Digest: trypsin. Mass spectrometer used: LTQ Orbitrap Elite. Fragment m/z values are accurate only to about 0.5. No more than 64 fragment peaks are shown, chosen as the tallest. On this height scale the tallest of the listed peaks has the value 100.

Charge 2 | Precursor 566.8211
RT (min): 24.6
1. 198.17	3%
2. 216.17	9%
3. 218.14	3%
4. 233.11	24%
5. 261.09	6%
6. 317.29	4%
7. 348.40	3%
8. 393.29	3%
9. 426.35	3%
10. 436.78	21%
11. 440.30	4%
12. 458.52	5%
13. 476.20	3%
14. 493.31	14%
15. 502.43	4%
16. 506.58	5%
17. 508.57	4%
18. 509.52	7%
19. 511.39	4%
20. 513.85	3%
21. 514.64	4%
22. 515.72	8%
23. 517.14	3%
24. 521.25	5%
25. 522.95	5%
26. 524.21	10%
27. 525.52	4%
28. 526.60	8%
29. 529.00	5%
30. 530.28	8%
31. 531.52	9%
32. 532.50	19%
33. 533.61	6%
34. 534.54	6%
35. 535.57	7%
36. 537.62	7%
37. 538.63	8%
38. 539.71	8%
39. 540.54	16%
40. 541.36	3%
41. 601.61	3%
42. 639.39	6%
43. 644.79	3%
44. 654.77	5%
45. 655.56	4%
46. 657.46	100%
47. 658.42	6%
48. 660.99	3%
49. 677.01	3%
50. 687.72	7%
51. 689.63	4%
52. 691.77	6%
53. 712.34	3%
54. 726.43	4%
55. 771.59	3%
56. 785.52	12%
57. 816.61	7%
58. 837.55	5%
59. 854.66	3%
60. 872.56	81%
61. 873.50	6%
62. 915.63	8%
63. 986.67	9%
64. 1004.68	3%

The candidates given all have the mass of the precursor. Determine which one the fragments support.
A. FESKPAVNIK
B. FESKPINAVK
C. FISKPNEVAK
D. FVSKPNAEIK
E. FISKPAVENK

Option: C; peptide: FISKPNEVAK. Matched b and y ions stand at 4 for A, 4 for B, 16 for C, 4 for D and 11 for E.

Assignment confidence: secure
Peak annotations:
317.29	y3
657.46	y6
785.52	y7
393.29	y7^2
872.56	y8
436.78	y8^2
493.31	y9^2
348.40	b3
816.61	b7
915.63	b8
986.67	b9
639.39	y6-H2O
854.66	y8-H2O
658.42	y6 13C
873.50	y8 13C